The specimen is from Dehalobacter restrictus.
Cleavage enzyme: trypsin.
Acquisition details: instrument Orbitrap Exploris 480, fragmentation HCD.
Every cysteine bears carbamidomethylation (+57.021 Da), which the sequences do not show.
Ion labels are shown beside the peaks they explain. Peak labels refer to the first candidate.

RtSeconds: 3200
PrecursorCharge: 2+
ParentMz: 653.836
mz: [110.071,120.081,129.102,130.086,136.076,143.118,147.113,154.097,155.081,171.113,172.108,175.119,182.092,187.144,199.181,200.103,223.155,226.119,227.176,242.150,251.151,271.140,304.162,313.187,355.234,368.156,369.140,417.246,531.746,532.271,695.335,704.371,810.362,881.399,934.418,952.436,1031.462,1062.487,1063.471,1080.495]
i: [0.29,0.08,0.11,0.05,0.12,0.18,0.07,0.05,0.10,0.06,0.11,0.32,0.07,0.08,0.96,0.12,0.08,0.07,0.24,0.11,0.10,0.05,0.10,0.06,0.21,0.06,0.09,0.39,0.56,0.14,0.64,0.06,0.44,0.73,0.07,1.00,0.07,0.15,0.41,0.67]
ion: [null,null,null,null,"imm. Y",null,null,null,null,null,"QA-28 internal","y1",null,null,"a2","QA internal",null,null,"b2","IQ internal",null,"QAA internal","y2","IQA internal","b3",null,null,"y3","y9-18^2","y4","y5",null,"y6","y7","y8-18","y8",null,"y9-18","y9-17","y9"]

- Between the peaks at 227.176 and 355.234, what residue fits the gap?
  gap=128.058; residue=glutamine (Q); residue mass=128.059

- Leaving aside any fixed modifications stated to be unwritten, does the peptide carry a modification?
  None to report.

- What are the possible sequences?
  {"LIQAADYDIER": 0.99}

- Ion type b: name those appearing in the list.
  b2 and b3.

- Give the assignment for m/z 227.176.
  The peak at m/z 227.176 is b2: the first 2 residues (LI), charge 1+.